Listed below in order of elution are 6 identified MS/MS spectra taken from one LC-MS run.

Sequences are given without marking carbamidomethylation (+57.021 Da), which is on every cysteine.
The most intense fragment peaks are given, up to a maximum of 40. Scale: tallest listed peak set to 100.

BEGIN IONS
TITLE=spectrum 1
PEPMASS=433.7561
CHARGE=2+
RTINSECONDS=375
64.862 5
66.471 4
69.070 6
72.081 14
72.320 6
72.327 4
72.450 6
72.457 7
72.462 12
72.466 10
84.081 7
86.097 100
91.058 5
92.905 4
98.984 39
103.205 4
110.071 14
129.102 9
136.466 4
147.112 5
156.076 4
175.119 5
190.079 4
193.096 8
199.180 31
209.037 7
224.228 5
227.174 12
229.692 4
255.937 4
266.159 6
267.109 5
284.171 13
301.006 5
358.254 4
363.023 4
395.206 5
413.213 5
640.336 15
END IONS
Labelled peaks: 147.112 [y1]; 284.171 [y2]; 413.213 [y3]; 640.336 [y5]; 227.174 [b2]; 129.102 [y1-H2O]; 266.159 [y2-H2O]; 395.206 [y3-H2O]; 199.180 [a2]; 267.109 [internal EH]; 72.081 [immonium V]; 84.081 [immonium K-NH3]; 86.097 [immonium L/I]; 110.071 [immonium H]
Peptide candidates: {"ILVQEHK": "probable"}

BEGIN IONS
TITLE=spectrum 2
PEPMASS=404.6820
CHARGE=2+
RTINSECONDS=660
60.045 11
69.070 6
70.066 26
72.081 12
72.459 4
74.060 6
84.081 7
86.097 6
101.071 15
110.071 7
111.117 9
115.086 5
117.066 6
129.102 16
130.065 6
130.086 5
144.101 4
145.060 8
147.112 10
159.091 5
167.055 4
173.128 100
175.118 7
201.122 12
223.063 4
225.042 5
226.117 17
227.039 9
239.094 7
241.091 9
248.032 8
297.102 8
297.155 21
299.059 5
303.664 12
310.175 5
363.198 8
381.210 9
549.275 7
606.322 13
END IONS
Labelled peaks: 175.118 [y1]; 363.198 [y3]; 549.275 [y4]; 145.060 [b2]; 60.045 [a1]; 117.066 [a2]; 74.060 [immonium T]; 159.091 [immonium W]
Peptide candidates: {"SGDWSTR": "probable"}

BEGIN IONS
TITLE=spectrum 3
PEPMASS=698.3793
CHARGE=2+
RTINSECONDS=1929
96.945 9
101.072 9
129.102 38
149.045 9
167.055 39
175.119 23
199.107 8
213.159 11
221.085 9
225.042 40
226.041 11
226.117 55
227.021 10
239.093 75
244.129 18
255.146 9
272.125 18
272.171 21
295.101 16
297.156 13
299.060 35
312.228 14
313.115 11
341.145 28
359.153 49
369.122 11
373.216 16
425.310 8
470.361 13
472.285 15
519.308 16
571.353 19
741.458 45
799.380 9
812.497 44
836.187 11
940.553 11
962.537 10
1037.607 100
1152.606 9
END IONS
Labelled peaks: 175.119 [y1]; 272.171 [y2]; 373.216 [y3]; 472.285 [y4]; 571.353 [y5]; 741.458 [y7]; 812.497 [y8]; 940.553 [y9]; 1037.607 [y10]; 519.308 [y10(2+)]; 244.129 [b2]; 359.153 [b3]; 255.146 [y2-NH3]; 226.117 [b2-H2O]; 341.145 [b3-H2O]; 199.107 [internal TP]; 213.159 [internal LV]; 297.156 [internal PQA]; 312.228 [internal LVV]; 101.072 [immonium Q]
Peptide candidates: {"DKDPQAGLVVTPR": "secure"}

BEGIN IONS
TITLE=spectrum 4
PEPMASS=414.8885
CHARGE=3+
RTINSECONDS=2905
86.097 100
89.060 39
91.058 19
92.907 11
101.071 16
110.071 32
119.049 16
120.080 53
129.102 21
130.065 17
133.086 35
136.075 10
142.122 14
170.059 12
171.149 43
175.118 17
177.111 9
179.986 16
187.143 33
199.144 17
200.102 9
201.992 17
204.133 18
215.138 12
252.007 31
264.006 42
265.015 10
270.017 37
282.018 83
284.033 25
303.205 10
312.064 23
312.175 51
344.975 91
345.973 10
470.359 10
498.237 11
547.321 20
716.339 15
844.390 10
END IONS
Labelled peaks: 175.118 [y1]; 312.175 [y2]; 498.237 [y4]; 716.339 [y6]; 844.390 [y7]; 215.138 [b2]; 187.143 [a2]; 86.097 [immonium L/I]; 101.071 [immonium Q]; 110.071 [immonium H]; 120.080 [immonium F]
Peptide candidates: {"LTLAQFAADHR": "secure"}

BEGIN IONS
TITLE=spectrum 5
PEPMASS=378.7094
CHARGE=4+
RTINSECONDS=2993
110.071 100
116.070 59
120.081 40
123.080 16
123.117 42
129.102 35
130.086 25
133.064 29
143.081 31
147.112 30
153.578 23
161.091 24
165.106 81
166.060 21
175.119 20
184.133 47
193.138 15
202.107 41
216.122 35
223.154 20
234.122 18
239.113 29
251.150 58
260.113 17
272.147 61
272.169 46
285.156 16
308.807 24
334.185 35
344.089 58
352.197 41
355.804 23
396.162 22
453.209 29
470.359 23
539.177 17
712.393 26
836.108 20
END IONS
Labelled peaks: 147.112 [y1]; 712.393 [y6]; 251.150 [b2]; 352.197 [b3]; 129.102 [y1-H2O]; 130.086 [y1-NH3]; 334.185 [b3-H2O]; 223.154 [a2]; 453.209 [internal SDIH]; 110.071 [immonium H]; 120.081 [immonium F]
Peptide candidates: {"IHTFLSTSDIHLK": "probable"}

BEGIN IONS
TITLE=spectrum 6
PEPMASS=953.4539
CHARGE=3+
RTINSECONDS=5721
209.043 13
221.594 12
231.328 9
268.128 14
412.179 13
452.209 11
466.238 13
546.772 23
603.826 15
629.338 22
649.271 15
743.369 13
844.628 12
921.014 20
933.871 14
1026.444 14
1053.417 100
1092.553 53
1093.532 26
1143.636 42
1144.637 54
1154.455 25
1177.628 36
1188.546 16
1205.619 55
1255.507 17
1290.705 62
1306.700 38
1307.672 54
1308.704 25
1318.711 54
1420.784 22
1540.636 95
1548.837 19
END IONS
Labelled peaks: 649.271 [y5]; 1053.417 [y8]; 1154.455 [y9]; 1255.507 [y10]; 1540.636 [y13]; 629.338 [b5]; 1092.553 [b10]; 546.772 [b10(2+)]; 1205.619 [b11]; 1318.711 [b12]; 1177.628 [a11]; 1290.705 [a12]
Peptide candidates: {"FRLPDGTTFGIIPSTTTPFCAQCDR": "probable"}

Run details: Organism of origin: Nitrospira moscoviensis. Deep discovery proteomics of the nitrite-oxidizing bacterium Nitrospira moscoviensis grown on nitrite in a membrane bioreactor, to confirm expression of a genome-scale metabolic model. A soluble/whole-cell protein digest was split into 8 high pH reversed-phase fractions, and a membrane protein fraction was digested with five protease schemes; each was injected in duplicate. Recorded for this sample: run type: fraction series; strain: M-1; genome: NZ_CP011801.1; material: cells; medium: NOB mineral salts medium with nitrite; setting: membrane bioreactor, steady state; extract: soluble protein fraction, high pH reversed-phase fractionated; fraction: high pH fraction 8. The proteins had been digested by trypsin. The experiment used Q Exactive as its mass spectrometer.